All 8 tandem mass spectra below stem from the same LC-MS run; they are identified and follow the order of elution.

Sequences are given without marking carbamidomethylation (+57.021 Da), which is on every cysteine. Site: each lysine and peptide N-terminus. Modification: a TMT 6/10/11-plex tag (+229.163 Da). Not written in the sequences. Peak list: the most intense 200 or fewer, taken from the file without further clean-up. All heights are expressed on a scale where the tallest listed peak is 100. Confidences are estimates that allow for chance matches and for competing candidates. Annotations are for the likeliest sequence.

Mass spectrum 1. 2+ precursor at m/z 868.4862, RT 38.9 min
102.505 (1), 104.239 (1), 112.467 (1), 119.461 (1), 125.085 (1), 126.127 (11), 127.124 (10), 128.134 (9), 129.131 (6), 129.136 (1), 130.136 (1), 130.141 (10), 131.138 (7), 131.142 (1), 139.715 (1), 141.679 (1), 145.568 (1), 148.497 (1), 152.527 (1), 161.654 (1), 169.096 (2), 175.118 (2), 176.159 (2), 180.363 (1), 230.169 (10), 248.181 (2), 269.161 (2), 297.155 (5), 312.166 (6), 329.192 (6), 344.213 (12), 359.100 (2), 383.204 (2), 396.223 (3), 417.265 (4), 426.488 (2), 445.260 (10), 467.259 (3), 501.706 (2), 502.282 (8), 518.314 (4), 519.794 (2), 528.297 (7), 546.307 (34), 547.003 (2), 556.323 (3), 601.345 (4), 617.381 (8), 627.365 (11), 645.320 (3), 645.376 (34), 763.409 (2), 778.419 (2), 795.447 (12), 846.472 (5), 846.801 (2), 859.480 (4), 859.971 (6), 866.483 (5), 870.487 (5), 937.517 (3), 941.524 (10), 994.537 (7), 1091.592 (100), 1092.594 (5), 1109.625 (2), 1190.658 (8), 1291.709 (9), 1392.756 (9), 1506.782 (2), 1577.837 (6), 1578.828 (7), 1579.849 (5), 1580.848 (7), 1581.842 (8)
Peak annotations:
- 175.118: y1
- 329.192: y3
- 556.323: y6
- 795.447: y9
- 866.483: y10
- 937.517: y11
- 994.537: y12
- 1091.592: y13
- 1190.658: y14
- 1291.709: y15
- 1392.756: y16
- 344.213: b1
- 445.260: b2
- 546.307: b3
- 645.376: b4
- 870.487: b7
- 941.524: b8
- 312.166: y3-NH3
- 383.204: y4-NH3
- 778.419: y9-NH3
- 528.297: b3-H2O
- 417.265: a2
- 518.314: a3
- 617.381: a4
- 859.480: prec-H2O++
- 859.971: prec-NH3++
- 169.096: int(AP)
- 297.155: int(PGAA)
- 396.223: int(PAAGV)
- 467.259: int(PAAGVA)
- 230.169: intact tag
- 126.127: tag reporter
- 127.124: tag reporter
- 128.134: tag reporter
- 129.131: tag reporter
- 129.136: tag reporter
- 130.136: tag reporter
- 130.141: tag reporter
- 131.138: tag reporter
- 131.142: tag reporter
- 1092.594: y13 iso1
Assignment: NTTVPGAAPAAGVAPGR
Confidence in the match: 99%

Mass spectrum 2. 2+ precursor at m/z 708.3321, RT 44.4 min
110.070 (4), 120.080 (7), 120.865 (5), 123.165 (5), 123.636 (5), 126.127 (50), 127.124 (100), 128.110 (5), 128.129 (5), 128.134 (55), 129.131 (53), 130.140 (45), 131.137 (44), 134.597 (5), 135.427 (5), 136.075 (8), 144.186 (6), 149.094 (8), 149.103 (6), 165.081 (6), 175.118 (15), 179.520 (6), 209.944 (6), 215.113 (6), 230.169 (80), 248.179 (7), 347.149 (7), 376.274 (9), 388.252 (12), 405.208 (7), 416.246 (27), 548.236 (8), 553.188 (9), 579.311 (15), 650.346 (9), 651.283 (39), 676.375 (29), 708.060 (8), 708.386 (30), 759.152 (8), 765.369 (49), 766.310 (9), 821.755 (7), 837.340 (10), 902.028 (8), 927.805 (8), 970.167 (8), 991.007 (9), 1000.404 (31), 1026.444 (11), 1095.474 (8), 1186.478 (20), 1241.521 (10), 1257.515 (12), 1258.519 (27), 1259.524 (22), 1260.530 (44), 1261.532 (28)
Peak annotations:
- 175.118: y1
- 651.283: y6
- 766.310: y7
- 837.340: y8
- 1000.404: y9
- 416.246: b1
- 579.311: b2
- 650.346: b3
- 765.369: b4
- 1026.444: b6
- 1241.521: b9
- 215.113: y2-NH3
- 1095.474: b7-H2O
- 388.252: a1
- 136.075: Imm-Y
- 230.169: intact tag
- 126.127: tag reporter
- 127.124: tag reporter
- 128.129: tag reporter
- 128.134: tag reporter
- 129.131: tag reporter
- 130.140: tag reporter
- 131.137: tag reporter
Assignment: WYADCTSAGR
Confidence in the match: 99%

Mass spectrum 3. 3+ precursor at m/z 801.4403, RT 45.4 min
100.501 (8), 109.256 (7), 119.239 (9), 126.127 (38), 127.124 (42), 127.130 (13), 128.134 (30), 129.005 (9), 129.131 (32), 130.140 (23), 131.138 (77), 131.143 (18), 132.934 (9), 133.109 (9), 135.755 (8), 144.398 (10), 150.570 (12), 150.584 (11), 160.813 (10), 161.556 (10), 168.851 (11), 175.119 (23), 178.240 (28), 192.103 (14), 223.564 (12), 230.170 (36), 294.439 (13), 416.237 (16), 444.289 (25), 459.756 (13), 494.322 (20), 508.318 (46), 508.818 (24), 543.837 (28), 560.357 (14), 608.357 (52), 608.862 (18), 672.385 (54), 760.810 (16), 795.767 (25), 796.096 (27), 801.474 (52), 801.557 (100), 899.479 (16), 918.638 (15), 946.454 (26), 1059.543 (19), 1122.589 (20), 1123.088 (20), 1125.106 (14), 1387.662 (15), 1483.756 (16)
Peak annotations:
- 175.119: y1
- 946.454: y8
- 1059.543: y9
- 444.289: b4++
- 508.318: b5++
- 543.837: b6++
- 608.357: b7++
- 672.385: b8++
- 795.767: prec-NH3+++
- 230.170: intact tag
- 126.127: tag reporter
- 127.124: tag reporter
- 127.130: tag reporter
- 128.134: tag reporter
- 129.131: tag reporter
- 130.140: tag reporter
- 131.138: tag reporter
- 131.143: tag reporter
- 508.818: b5++ iso1
- 608.862: b7++ iso1
- 796.096: prec-NH3+++ iso1
Assignment: KATQQAEQLNNELATER
Confidence in the match: 90%

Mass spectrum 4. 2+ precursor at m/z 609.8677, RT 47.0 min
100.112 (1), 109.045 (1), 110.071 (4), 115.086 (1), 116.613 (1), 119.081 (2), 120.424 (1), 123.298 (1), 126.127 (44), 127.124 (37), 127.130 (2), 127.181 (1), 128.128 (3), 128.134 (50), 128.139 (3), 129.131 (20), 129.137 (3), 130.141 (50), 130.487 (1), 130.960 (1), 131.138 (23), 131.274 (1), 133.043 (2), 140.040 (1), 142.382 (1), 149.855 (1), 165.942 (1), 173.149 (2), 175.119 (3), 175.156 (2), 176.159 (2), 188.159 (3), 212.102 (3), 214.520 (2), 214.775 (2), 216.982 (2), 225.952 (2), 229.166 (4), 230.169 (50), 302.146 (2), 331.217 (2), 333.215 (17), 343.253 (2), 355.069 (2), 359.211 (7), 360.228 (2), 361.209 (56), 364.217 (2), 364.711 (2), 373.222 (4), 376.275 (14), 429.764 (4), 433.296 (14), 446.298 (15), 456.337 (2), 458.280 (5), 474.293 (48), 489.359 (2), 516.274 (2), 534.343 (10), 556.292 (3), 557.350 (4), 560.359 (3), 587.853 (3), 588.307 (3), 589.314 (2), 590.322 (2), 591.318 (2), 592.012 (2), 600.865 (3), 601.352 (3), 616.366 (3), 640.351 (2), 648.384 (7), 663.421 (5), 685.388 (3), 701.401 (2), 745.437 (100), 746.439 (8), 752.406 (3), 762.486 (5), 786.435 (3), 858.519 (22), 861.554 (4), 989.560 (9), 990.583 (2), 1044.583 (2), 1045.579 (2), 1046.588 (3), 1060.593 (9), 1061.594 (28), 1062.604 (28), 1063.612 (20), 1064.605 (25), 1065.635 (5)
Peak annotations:
- 376.275: y1
- 433.296: y2
- 534.343: y3
- 648.384: y4
- 745.437: y5
- 373.222: y5++
- 858.519: y6
- 429.764: y6++
- 361.209: b1
- 474.293: b2
- 685.388: b4
- 786.435: b5
- 364.217: y5-H2O++
- 364.711: y5-NH3++
- 333.215: a1
- 446.298: a2
- 600.865: prec-H2O++
- 601.352: prec-NH3++
- 212.102: int(PN)
- 230.169: intact tag
- 126.127: tag reporter
- 127.124: tag reporter
- 127.130: tag reporter
- 128.128: tag reporter
- 128.134: tag reporter
- 128.139: tag reporter
- 129.131: tag reporter
- 129.137: tag reporter
- 130.141: tag reporter
- 131.138: tag reporter
- 746.439: y5 iso1
Assignment: MLPNTGK
Confidence in the match: 99%

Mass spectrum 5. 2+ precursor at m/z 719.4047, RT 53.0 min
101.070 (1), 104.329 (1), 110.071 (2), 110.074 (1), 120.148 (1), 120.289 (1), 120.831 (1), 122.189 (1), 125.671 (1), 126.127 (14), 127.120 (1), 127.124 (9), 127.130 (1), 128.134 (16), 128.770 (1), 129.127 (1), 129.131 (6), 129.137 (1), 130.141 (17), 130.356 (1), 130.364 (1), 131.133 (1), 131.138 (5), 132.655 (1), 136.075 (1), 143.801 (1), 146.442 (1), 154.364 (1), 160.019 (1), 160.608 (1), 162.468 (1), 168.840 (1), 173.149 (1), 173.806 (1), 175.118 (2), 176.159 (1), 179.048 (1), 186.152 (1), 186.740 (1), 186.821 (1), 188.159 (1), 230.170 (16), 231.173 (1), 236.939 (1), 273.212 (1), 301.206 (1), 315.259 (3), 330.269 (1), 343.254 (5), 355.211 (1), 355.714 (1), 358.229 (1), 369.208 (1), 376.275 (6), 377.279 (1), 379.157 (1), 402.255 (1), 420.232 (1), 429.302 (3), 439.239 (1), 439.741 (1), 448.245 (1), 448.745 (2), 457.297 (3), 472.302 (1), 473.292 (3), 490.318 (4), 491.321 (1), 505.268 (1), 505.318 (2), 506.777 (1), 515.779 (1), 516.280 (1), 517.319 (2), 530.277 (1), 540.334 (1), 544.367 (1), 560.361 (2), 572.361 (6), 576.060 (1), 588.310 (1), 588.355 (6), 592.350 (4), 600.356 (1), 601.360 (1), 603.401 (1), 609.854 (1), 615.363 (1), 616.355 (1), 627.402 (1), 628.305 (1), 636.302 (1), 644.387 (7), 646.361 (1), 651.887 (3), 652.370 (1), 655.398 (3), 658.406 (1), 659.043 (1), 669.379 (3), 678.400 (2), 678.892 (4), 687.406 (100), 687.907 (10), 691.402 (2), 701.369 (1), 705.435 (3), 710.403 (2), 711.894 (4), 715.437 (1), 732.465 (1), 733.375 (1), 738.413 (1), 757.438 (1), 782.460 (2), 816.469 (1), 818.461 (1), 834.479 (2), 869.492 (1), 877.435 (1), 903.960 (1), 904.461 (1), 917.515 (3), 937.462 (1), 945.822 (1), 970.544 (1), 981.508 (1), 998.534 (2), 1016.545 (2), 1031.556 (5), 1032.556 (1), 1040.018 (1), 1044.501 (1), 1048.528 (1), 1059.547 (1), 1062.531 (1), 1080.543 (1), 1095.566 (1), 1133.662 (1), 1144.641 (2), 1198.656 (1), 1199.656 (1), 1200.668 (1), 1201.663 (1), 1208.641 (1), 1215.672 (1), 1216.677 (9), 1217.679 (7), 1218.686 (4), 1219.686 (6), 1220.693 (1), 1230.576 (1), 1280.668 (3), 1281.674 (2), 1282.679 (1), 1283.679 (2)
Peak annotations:
- 376.275: y1
- 505.318: y2
- 592.350: y3
- 705.435: y4
- 834.479: y5
- 981.508: y6
- 343.254: b1
- 457.297: b2
- 733.375: b4
- 1062.531: b7
- 816.469: y5-H2O
- 917.515: y6-CH4SO
- 1031.556: y7-CH4SO
- 540.334: b3-CH4SO
- 669.379: b4-CH4SO
- 782.460: b5-CH4SO
- 869.492: b6-CH4SO
- 998.534: b7-CH4SO
- 315.259: a1
- 429.302: a2
- 687.406: prec-CH4SO++
- 710.403: prec-H2O++
- 230.170: intact tag
- 126.127: tag reporter
- 127.120: tag reporter
- 127.124: tag reporter
- 127.130: tag reporter
- 128.134: tag reporter
- 129.127: tag reporter
- 129.131: tag reporter
- 129.137: tag reporter
- 130.141: tag reporter
- 131.133: tag reporter
- 131.138: tag reporter
- 231.173: intact tag iso1
- 377.279: y1 iso1
- 687.907: prec-CH4SO++ iso1
- 1032.556: y7-CH4SO iso1
Assignment: LNM(+15.99)ELSEK
Confidence in the match: 90%

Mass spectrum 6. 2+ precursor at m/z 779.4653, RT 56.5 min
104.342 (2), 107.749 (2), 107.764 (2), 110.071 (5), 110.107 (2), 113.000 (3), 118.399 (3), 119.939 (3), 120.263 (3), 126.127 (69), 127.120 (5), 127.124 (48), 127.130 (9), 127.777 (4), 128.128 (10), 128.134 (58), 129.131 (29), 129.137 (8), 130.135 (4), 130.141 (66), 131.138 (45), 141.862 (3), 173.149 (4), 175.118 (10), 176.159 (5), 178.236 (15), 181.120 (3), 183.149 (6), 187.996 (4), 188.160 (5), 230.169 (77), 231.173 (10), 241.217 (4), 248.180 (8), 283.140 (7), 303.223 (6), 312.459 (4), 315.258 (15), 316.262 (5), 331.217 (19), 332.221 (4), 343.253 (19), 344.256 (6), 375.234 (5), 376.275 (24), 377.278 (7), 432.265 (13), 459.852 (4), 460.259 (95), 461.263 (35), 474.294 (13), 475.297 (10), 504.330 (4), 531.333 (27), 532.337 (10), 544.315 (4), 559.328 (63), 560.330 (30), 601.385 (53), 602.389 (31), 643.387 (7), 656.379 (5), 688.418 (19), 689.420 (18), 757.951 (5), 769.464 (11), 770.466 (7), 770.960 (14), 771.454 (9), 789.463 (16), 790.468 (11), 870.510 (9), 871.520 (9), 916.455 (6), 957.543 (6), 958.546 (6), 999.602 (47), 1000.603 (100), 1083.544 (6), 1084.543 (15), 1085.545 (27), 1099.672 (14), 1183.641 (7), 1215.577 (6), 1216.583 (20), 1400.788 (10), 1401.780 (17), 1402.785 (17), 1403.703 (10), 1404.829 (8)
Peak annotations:
- 376.275: y1
- 504.330: y2
- 601.385: y3
- 688.418: y4
- 789.463: y5
- 999.602: y7
- 331.217: b1
- 460.259: b2
- 559.328: b3
- 656.379: b4
- 769.464: b5
- 870.510: b6
- 957.543: b7
- 303.223: a1
- 432.265: a2
- 531.333: a3
- 230.169: intact tag
- 126.127: tag reporter
- 127.120: tag reporter
- 127.124: tag reporter
- 127.130: tag reporter
- 128.128: tag reporter
- 128.134: tag reporter
- 129.131: tag reporter
- 129.137: tag reporter
- 130.135: tag reporter
- 130.141: tag reporter
- 131.138: tag reporter
- 231.173: intact tag iso1
- 332.221: b1 iso1
- 377.278: y1 iso1
- 461.263: b2 iso1
- 532.337: a3 iso1
- 560.330: b3 iso1
- 602.389: y3 iso1
- 770.466: b5 iso1
- 790.468: y5 iso1
- 871.520: b6 iso1
- 958.546: b7 iso1
Assignment: TEVPLTSPQK
Confidence in the match: 99%

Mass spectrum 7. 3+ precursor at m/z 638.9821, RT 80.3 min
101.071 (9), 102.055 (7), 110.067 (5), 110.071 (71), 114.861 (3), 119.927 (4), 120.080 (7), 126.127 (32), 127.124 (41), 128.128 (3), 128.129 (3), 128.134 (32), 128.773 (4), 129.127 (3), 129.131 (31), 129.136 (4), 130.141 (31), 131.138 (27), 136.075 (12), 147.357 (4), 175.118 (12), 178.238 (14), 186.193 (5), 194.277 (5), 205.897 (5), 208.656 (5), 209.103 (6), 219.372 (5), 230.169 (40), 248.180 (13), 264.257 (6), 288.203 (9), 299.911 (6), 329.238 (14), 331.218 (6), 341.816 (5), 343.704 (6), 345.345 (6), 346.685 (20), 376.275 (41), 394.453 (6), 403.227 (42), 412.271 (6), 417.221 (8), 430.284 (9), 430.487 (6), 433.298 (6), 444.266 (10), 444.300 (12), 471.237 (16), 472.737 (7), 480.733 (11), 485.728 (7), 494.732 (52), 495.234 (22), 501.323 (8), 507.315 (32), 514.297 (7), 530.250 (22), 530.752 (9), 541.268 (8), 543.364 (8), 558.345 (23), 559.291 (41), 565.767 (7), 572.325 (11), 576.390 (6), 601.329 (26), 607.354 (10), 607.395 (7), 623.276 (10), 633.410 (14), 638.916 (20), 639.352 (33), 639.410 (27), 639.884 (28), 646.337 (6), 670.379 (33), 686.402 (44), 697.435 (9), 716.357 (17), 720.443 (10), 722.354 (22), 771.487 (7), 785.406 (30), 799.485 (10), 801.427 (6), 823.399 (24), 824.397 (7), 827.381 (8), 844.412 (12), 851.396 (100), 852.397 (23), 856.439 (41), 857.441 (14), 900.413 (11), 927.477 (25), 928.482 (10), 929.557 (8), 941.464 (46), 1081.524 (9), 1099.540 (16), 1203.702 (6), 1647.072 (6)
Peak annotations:
- 376.275: y1
- 507.315: y2
- 670.379: y3
- 785.406: y4
- 856.439: y5
- 927.477: y6
- 329.238: b1
- 444.266: b2
- 559.291: b3
- 722.354: b4
- 851.396: b5
- 494.732: b6++
- 530.250: b7++
- 565.767: b8++
- 623.276: b9++
- 485.728: b6-H2O++
- 823.399: a5
- 209.103: int(HA)
- 102.055: Imm-E
- 110.071: Imm-H
- 136.075: Imm-Y
- 230.169: intact tag
- 126.127: tag reporter
- 127.124: tag reporter
- 128.128: tag reporter
- 128.129: tag reporter
- 128.134: tag reporter
- 129.127: tag reporter
- 129.131: tag reporter
- 129.136: tag reporter
- 130.141: tag reporter
- 131.138: tag reporter
- 495.234: b6++ iso1
- 530.752: b7++ iso1
- 824.397: a5 iso1
- 852.397: b5 iso1
- 857.441: y5 iso1
- 928.482: y6 iso1
Assignment: VDDYEHAADYMK
Confidence in the match: 99%

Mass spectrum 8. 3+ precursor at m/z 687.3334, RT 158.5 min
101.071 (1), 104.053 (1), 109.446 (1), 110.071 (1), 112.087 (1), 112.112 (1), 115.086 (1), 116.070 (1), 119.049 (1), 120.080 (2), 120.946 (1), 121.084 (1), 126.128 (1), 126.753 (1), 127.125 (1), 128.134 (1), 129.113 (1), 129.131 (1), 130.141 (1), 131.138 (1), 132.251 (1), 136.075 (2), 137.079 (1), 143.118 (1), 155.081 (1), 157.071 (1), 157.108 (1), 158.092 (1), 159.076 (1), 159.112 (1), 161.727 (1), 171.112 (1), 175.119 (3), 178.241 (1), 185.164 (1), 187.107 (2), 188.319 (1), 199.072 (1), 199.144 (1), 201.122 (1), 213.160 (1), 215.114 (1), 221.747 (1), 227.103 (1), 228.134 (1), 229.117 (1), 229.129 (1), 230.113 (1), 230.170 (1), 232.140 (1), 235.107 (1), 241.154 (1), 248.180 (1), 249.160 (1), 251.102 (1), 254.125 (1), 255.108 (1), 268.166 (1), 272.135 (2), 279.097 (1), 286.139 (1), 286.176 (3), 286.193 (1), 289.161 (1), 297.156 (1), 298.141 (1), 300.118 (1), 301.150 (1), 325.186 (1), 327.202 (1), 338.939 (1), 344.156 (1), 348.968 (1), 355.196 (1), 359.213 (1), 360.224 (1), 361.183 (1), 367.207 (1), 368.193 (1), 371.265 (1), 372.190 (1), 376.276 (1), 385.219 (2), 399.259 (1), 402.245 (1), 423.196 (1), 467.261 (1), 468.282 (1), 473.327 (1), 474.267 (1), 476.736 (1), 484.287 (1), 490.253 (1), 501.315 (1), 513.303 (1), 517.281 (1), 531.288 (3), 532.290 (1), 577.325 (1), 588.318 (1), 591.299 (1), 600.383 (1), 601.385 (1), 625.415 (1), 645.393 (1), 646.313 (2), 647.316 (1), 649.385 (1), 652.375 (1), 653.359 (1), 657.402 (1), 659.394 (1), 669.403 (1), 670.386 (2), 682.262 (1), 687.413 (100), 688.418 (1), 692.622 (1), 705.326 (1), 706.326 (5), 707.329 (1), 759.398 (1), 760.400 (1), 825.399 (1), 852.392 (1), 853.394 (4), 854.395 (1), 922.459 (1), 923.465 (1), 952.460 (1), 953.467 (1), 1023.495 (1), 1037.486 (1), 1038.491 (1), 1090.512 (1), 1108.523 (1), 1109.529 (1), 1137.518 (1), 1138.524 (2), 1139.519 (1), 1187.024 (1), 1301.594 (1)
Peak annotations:
- 175.119: y1
- 232.140: y2
- 361.183: y3
- 474.267: y4
- 531.288: y5
- 646.313: y6
- 759.398: y7
- 922.459: y8
- 1037.486: y9
- 1108.523: y10
- 359.213: b1
- 490.253: b2
- 591.299: b3
- 706.326: b4
- 853.394: b5
- 952.460: b6
- 1023.495: b7
- 1138.524: b8
- 1301.594: b9
- 157.108: y1-H2O
- 158.092: y1-NH3
- 215.114: y2-NH3
- 344.156: y3-NH3
- 1090.512: y10-H2O
- 825.399: a5
- 143.118: int(VA-CO)
- 171.112: int(VA)
- 201.122: int(LD-CO)
- 229.117: int(LD)
- 251.102: int(DY-CO)
- 279.097: int(DY)
- 286.139: int(VAD)
- 104.053: Imm-M
- 112.087: Imm-R-NH3
- 120.080: Imm-F
- 129.113: Imm-R
- 136.075: Imm-Y
- 230.170: intact tag
- 126.128: tag reporter
- 127.125: tag reporter
- 128.134: tag reporter
- 129.131: tag reporter
- 130.141: tag reporter
- 131.138: tag reporter
- 121.084: Imm-F iso1
- 137.079: Imm-Y iso1
- 532.290: y5 iso1
- 647.316: y6 iso1
- 707.329: b4 iso1
- 760.400: y7 iso1
- 854.395: b5 iso1
- 923.465: y8 iso1
- 953.467: b6 iso1
- 1038.491: y9 iso1
- 1109.529: y10 iso1
- 1139.519: b8 iso1
Assignment: EMTDFVADYLDGIEGR
Confidence in the match: 99%

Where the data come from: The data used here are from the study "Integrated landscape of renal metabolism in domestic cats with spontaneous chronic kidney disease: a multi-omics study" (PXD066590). The biological material was derived from Felis catus. Sample conditions: material: kidney cortex. The peptides come from proteins digested with trypsin. Source instrument: Orbitrap Fusion Lumos.